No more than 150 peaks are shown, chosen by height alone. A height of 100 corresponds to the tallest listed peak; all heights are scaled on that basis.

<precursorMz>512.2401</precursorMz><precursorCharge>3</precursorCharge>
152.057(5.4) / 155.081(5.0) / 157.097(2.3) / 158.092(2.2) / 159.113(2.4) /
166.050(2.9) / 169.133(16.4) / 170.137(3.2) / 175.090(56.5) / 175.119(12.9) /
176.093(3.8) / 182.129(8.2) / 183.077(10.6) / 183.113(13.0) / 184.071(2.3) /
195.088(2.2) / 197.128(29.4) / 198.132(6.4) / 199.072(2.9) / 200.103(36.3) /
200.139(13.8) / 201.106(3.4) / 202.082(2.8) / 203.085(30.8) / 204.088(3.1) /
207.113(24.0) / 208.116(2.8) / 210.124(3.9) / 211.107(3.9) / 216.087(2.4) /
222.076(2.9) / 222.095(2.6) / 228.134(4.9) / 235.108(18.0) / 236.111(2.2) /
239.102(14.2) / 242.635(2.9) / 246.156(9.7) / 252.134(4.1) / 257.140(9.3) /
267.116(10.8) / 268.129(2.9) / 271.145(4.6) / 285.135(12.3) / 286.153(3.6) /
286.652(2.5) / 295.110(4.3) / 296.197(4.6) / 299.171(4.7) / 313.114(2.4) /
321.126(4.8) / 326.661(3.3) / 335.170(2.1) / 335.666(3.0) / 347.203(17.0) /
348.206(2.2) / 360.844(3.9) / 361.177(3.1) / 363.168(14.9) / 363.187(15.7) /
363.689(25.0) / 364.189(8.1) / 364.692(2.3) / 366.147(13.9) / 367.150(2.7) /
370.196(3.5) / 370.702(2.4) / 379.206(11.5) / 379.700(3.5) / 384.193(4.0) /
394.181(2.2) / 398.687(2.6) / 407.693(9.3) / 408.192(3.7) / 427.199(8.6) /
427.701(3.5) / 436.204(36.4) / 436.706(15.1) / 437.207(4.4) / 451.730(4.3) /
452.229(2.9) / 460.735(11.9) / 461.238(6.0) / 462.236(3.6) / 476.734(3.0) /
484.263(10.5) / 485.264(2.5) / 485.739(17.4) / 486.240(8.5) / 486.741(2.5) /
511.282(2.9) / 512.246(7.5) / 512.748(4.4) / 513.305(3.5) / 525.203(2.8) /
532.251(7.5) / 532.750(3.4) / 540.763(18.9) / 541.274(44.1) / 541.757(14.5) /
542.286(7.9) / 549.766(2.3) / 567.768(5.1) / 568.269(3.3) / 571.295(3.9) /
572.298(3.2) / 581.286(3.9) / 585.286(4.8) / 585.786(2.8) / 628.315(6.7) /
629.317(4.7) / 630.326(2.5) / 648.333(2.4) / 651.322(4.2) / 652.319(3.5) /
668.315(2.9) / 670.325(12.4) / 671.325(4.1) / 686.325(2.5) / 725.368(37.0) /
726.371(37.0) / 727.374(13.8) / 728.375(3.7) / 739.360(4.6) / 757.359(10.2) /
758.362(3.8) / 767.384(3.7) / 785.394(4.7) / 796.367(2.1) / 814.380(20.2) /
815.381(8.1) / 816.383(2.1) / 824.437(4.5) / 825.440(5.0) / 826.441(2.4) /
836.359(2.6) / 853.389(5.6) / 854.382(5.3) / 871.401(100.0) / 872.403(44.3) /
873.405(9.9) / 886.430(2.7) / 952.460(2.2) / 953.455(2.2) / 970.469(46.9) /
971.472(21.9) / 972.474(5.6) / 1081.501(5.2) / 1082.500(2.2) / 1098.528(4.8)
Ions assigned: 157.10: VG internal, 158.09: y1-NH3, 175.09: a2, 175.12: y1, 176.09: a2 isotope, 184.07: GGS-H2O internal, 195.09: GH internal, 200.10: AQ internal, 200.14: QV-CO internal, 201.11: AQ internal isotope, 202.08: GGS internal, 203.09: b2, 204.09: b2 isotope, 207.11: YA-CO internal, 208.12: YA-CO internal isotope, 228.13: QV internal, 235.11: YA internal, 236.11: YA internal isotope, 242.64: y4^2, 246.16: y2, 267.12: MY-CO internal, 271.15: y5^2, 295.11: MY internal, 299.17: AQV internal, 326.66: y6-H2O^2, 335.67: y6^2, 347.20: y3, 348.21: y3 isotope, 363.17: YAQ internal, 366.15: b3, 367.15: b3 isotope, 398.69: y8-H2O^2, 407.69: y8^2, 408.19: y8^2 isotope, 427.20: y9-H2O^2, 427.70: y9-H2O^2 isotope, 436.20: y9^2, 436.71: y9^2 isotope, 437.21: y9^2 2nd isotope, 462.24: YAQV internal, 476.73: y10-H2O^2, 484.26: y4, 485.26: y4 isotope, 485.74: y10^2, 486.24: y10^2 isotope, 486.74: y10^2 2nd isotope, 540.76: y11-H2O^2, 549.77: y11^2, 585.29: y12^2, 585.79: y12^2 isotope, 670.33: y6, 671.33: y6 isotope, 757.36: y7, 758.36: y7 isotope, 796.37: y8-H2O, 814.38: y8, 815.38: y8 isotope, 816.38: y8 2nd isotope, 853.39: y9-H2O, 854.38: y9-NH3, 871.40: y9, 872.40: y9 isotope, 873.41: y9 2nd isotope, 952.46: y10-H2O, 953.46: y10-H2O isotope, 970.47: y10, 971.47: y10 isotope, 972.47: y10 2nd isotope, 1081.50: y11-NH3, 1082.50: y11-NH3 isotope, 1098.53: y11
What it could be:
  AMYAQVGGSEGHTAR, confident
Theoretical neutral mass: 1533.6994 Da; Bond coverage: 13 of 14; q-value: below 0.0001; Protein match: CBS domain protein (SPO1631, Q5LSY3); Residues: 268-282; Organism: Ruegeria pomeroyi; Stretches of unproven order: A1-M2
Probable co-eluting peptide: VPVPGPQNGR, 2+, precursor 510.78. Ions: 197.13: b2, 296.20: b3, 571.30: y5, 628.32: y6, 725.37: y7, 824.44: y8

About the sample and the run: Organisms in this study: Alteromonas macleodii and Ruegeria pomeroyi DSS-3. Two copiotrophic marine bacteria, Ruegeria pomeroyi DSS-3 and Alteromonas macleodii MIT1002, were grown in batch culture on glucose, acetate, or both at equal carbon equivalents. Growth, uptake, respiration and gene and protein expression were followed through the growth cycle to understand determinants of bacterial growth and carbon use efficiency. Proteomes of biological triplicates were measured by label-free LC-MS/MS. The sample: strain: DSS-3; material: cells; medium: glucose + acetate. Protease for the digest: trypsin. The experiment used Orbitrap Fusion as its mass spectrometer.